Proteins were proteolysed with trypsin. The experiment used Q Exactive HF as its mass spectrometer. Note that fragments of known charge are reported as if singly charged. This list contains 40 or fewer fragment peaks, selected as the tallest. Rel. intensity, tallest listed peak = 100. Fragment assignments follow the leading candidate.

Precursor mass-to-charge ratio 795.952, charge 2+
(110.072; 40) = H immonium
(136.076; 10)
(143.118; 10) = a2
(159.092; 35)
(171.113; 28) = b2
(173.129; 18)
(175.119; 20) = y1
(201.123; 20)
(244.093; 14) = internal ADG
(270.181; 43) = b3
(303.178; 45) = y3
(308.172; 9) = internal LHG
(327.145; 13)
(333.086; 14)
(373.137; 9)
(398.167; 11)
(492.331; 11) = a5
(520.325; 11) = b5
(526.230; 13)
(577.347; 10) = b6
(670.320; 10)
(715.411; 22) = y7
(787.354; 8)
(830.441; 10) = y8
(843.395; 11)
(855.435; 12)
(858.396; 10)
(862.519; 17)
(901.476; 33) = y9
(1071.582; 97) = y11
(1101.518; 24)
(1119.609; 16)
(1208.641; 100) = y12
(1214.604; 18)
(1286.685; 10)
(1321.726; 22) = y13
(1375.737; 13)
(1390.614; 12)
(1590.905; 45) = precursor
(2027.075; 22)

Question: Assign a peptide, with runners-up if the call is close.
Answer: AVVLHGIADLLADGAR
Chance of being right: 0.99

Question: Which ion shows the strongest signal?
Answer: Peak at m/z 1208.641, assigned y12: the last 12 residues (HGIADLLADGAR), charge 1+.